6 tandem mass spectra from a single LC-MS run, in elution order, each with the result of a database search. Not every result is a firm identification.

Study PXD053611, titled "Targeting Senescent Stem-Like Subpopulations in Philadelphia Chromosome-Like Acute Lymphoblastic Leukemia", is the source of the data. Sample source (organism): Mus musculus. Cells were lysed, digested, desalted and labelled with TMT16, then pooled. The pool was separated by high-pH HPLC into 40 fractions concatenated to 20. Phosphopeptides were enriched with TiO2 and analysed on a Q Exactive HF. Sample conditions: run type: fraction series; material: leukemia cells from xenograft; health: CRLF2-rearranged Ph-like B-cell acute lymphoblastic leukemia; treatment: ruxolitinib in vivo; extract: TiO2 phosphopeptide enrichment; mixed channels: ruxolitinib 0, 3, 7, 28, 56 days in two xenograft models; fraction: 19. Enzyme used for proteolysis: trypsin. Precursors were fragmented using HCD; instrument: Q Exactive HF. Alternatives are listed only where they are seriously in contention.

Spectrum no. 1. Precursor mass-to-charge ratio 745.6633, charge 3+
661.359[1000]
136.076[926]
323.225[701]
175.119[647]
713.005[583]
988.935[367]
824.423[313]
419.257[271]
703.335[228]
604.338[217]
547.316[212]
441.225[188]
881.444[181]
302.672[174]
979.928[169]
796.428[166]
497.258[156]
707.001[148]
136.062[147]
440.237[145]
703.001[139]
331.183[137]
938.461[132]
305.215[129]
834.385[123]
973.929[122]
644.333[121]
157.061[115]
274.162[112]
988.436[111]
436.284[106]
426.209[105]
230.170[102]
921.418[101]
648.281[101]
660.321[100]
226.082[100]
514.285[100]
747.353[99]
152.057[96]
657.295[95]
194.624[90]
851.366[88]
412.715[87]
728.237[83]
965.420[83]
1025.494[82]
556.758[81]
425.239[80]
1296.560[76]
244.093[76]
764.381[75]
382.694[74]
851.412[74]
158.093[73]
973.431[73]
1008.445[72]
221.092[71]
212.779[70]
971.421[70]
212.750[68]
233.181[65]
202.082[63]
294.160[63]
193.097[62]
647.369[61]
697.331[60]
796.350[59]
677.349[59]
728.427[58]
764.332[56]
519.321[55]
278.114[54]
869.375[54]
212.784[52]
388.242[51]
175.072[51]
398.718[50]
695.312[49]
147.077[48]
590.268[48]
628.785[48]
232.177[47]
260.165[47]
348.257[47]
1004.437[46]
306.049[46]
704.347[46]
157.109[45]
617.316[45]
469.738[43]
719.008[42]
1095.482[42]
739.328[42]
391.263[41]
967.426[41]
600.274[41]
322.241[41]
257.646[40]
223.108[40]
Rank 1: [TMTpro]-NQGGYGGSSSSSSYGS[Phospho]GRR, strong, 95%
Observed mass: 2233.968 Da; Stretches of unproven order: S9-S16, G17-R18
Fragment ions: 175.12 is y1, 388.24 is y3, 194.62 is y3++, 419.26 is b1, 547.32 is b2, 604.34 is b3, 661.36 is b4, 824.42 is b5, 881.44 is b6, 938.46 is b7, 1025.49 is b8, 157.11 is y1-H2O, 158.09 is y1-NH3, 514.29 is y5-H3PO4, 257.65 is y5-H3PO4++, 677.35 is y6-H3PO4, 764.38 is y7-H3PO4, 382.69 is y7-H3PO4++, 851.41 is y8-H3PO4, 426.21 is y8-H3PO4++, 556.76 is y11-H3PO4++, 600.27 is y12-H3PO4++, 628.79 is y13-H3PO4++, 657.30 is y14-H3PO4++, 644.33 is b4-NH3, 391.26 is a1, 519.32 is a2, 796.43 is a5, 713.01 is p-H3PO4+++, 147.08 is internal SS-CO, 157.06 is internal SS-H2O, 175.07 is internal SS, 193.10 is internal GY-CO, 202.08 is internal GGS, 221.09 is internal GY, 278.11 is internal GGY, 136.08 is immonium Y, 305.22 is intact tag

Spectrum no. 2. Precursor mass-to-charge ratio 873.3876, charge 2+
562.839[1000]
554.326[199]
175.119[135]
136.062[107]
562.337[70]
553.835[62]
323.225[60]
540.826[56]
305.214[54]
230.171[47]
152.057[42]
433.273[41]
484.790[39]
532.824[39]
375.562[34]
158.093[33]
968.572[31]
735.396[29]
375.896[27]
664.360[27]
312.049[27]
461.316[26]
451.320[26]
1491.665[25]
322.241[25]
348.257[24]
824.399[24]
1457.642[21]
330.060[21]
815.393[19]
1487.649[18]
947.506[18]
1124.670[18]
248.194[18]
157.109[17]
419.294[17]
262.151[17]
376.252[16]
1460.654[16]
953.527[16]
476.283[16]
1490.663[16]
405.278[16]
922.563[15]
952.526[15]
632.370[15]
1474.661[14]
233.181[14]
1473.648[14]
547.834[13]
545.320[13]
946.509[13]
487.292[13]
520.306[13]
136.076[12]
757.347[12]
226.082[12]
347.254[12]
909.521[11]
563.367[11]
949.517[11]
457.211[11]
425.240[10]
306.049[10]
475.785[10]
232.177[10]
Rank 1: [TMTpro]-QSSGAS[Phospho]SSSFSSSR, weak, 45%; alternatively [TMTpro]-QSSGASS[Phospho]SSFSSSR, weak, 40%
Too few site-determining ions to place the modification firmly.
Observed mass: 1744.761 Da
Fragment ions, taking the likeliest candidate: 175.12 is y1, 262.15 is y2, 757.35 is y7, 433.27 is b1, 520.31 is b2, 664.36 is b4, 735.40 is b5, 157.11 is y1-H2O, 158.09 is y1-NH3, 405.28 is a1, 824.40 is p-H3PO4++, 305.21 is intact tag

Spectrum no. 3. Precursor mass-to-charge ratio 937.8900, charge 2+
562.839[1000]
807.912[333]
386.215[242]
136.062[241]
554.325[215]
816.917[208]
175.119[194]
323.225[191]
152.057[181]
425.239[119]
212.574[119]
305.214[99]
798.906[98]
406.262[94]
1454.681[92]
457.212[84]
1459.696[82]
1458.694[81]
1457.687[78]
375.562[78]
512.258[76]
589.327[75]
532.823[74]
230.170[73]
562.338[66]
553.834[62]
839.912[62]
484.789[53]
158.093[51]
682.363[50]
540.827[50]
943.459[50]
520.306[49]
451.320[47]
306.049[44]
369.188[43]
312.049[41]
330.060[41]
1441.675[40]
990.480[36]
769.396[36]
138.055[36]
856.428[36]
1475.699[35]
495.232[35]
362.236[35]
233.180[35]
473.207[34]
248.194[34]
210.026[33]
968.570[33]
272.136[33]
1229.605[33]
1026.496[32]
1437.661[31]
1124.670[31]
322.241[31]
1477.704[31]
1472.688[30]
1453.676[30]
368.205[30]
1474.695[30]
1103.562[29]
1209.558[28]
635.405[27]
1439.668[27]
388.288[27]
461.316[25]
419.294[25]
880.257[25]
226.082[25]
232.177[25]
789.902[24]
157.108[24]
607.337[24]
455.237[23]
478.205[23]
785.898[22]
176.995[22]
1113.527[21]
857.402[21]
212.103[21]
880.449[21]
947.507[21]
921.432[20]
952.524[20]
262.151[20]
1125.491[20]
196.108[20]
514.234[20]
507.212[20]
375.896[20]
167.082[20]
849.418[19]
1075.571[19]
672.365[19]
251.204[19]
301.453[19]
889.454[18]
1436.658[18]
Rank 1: [TMTpro]-TNS[Phospho]M[Oxidation]SSSGLGS[Phospho]PNR, moderate, 75%; alternatively [TMTpro]-TNSM[Oxidation]S[Phospho]SSGLGS[Phospho]PNR, very weak, 20%
Too few site-determining ions to place the modification firmly.
Observed mass: 1873.765 Da
Fragment ions, taking the likeliest candidate: 175.12 is y1, 386.22 is y3, 406.26 is b1, 520.31 is b2, 157.11 is y1-H2O, 158.09 is y1-NH3, 272.14 is y2-NH3, 368.21 is y3-H2O, 369.19 is y3-NH3, 455.24 is y4-H3PO4, 512.26 is y5-H3PO4, 682.36 is y7-H3PO4, 769.40 is y8-H3PO4, 856.43 is y9-H3PO4, 943.46 is y10-H3PO4, 589.33 is b3-H3PO4, 305.21 is intact tag

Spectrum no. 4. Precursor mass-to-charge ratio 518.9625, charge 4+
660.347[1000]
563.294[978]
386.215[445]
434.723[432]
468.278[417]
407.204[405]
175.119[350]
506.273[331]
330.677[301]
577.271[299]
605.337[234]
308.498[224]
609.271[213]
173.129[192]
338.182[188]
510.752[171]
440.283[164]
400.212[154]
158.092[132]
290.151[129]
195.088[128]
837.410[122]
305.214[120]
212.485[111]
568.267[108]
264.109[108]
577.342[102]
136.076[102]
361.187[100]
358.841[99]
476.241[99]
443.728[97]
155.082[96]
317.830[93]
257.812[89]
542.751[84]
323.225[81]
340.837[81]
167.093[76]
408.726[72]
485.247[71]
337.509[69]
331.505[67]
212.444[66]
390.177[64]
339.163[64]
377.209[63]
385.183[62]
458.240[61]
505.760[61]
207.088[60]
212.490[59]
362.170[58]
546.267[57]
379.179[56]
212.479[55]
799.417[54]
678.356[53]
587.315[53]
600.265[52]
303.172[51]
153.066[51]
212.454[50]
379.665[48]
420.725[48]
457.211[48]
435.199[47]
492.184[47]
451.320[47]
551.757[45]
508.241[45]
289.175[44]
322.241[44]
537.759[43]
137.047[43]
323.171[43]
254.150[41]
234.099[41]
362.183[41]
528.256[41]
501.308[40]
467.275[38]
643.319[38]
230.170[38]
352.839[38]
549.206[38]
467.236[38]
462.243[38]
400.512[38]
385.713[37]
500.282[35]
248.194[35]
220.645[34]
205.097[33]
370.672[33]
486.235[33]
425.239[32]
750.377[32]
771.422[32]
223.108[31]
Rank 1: [TMTpro]-YHGHS[Phospho]M[Oxidation]SDPGVS[Phospho]YR, strong, 90%; alternatively [TMTpro]-YHGHSM[Oxidation]S[Phospho]DPGVS[Phospho]YR, very weak, 10%
Too few site-determining ions to place the modification firmly.
Observed mass: 2071.821 Da; Stretches of unproven order: G3-H4, S5-D8, P9-S12
Fragment ions, taking the likeliest candidate: 175.12 is y1, 338.18 is y2, 379.67 is y6++, 468.28 is b1, 605.34 is b2, 303.17 is b2++, 799.42 is b4, 400.21 is b4++, 158.09 is y1-NH3, 407.20 is y3-H3PO4, 506.27 is y4-H3PO4, 563.29 is y5-H3PO4, 660.35 is y6-H3PO4, 330.68 is y6-H3PO4++, 434.72 is b5-H3PO4++, 508.24 is b6-H3PO4++, 551.76 is b7-H3PO4++, 609.27 is b8-H3PO4++, 440.28 is a1, 577.34 is a2, 771.42 is a4, 155.08 is internal PG, 167.09 is internal HG-CO, 195.09 is internal HG, 254.15 is internal PGV, 136.08 is immonium Y, 305.21 is intact tag

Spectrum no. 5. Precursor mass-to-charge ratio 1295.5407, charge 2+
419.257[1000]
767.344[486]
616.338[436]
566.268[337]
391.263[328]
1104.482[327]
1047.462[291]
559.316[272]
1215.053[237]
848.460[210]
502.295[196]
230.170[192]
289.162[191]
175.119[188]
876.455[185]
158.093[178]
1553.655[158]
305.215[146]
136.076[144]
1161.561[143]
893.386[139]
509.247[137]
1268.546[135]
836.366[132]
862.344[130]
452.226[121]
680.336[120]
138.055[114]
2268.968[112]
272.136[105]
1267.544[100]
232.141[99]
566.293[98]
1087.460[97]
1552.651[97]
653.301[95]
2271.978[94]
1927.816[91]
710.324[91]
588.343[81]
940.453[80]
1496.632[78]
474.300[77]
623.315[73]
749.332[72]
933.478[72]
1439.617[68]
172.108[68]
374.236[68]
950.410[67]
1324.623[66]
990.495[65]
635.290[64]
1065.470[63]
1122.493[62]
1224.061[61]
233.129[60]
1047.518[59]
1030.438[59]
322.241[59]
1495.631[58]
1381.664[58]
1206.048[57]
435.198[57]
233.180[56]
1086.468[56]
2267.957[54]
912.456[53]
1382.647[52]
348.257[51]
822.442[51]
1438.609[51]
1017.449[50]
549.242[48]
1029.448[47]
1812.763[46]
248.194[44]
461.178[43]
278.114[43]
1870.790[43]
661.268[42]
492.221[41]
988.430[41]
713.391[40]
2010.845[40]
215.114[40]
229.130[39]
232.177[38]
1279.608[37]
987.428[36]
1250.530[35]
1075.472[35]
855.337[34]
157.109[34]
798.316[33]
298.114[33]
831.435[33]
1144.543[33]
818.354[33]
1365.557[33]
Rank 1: [TMTpro]-NM[Oxidation]GGPYGGGNYGPGGS[Phospho]GGSGGYGGR, very strong, 98%
Observed mass: 2589.067 Da; Stretches of unproven order: P5-Y6, G7-S16
Fragment ions: 175.12 is y1, 232.14 is y2, 289.16 is y3, 452.23 is y4, 509.25 is y5, 566.27 is y6, 653.30 is y7, 710.32 is y8, 767.34 is y9, 419.26 is b1, 566.29 is b2, 623.32 is b3, 680.34 is b4, 940.45 is b6, 157.11 is y1-H2O, 158.09 is y1-NH3, 215.11 is y2-NH3, 272.14 is y3-NH3, 435.20 is y4-NH3, 492.22 is y5-NH3, 549.24 is y6-NH3, 635.29 is y7-H2O, 749.33 is y9-H2O, 836.37 is y10-H3PO4, 893.39 is y11-H3PO4, 950.41 is y12-H3PO4, 1047.46 is y13-H3PO4, 1104.48 is y14-H3PO4, 1267.54 is y15-H3PO4, 1438.61 is y17-H3PO4, 1495.63 is y18-H3PO4, 1552.65 is y19-H3PO4, 1812.76 is y21-H3PO4, 502.30 is b2-CH4SO, 559.32 is b3-CH4SO, 616.34 is b4-CH4SO, 713.39 is b5-CH4SO, 876.46 is b6-CH4SO, 933.48 is b7-CH4SO, 990.50 is b8-CH4SO, 1047.52 is b9-CH4SO, 1161.56 is b10-CH4SO, 1324.62 is b11-CH4SO, 391.26 is a1, 912.46 is a6, 278.11 is internal NY, 136.08 is immonium Y, 305.22 is intact tag, 1268.55 is y15-H3PO4 iso1, 1439.62 is y17-H3PO4 iso1, 1496.63 is y18-H3PO4 iso1, 1553.66 is y19-H3PO4 iso1

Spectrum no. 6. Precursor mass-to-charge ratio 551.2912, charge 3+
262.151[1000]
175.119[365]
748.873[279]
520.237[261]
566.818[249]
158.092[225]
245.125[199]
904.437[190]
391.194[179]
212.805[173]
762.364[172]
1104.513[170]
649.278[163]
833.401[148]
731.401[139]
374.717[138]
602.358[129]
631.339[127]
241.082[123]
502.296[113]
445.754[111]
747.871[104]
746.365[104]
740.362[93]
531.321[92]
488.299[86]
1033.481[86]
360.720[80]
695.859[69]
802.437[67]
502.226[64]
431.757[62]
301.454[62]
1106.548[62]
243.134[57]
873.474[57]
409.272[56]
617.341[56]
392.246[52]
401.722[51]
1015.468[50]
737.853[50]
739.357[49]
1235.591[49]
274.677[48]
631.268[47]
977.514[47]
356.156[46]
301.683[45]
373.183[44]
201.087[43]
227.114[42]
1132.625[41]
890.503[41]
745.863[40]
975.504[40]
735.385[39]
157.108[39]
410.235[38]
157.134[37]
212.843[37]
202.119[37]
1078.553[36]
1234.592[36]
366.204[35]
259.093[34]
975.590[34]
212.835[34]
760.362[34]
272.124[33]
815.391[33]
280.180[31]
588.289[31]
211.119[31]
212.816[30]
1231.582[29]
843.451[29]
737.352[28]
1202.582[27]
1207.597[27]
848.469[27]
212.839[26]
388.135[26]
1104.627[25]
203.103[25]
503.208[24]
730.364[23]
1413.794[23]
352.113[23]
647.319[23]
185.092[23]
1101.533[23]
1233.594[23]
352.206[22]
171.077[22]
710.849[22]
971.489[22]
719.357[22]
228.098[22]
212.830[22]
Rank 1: [TMTpro]-SRAEAALEEESR, very strong, 99%
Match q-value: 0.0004; Observed mass: 1650.852 Da; Stretches of unproven order: none
Fragment ions: 175.12 is y1, 262.15 is y2, 391.19 is y3, 520.24 is y4, 649.28 is y5, 762.36 is y6, 833.40 is y7, 904.44 is y8, 1033.48 is y9, 1104.51 is y10, 392.25 is b1, 274.68 is b2++, 374.72 is b4++, 410.24 is b5++, 890.50 is b6, 445.75 is b6++, 502.30 is b7++, 1132.63 is b8, 566.82 is b8++, 631.34 is b9++, 695.86 is b10++, 157.11 is y1-H2O, 158.09 is y1-NH3, 245.13 is y2-NH3, 373.18 is y3-H2O, 502.23 is y4-H2O, 503.21 is y4-NH3, 631.27 is y5-H2O, 815.39 is y7-H2O, 1015.47 is y9-H2O, 531.32 is b2-NH3, 602.36 is b3-NH3, 301.68 is b3-NH3++, 731.40 is b4-NH3, 366.20 is b4-NH3++, 802.44 is b5-NH3, 401.72 is b5-NH3++, 873.47 is b6-NH3, 730.36 is b11-H2O++, 1104.63 is a8, 201.09 is internal AE, 241.08 is internal EE-H2O, 243.13 is internal LE, 259.09 is internal EE, 272.12 is internal AEA, 388.14 is internal EEE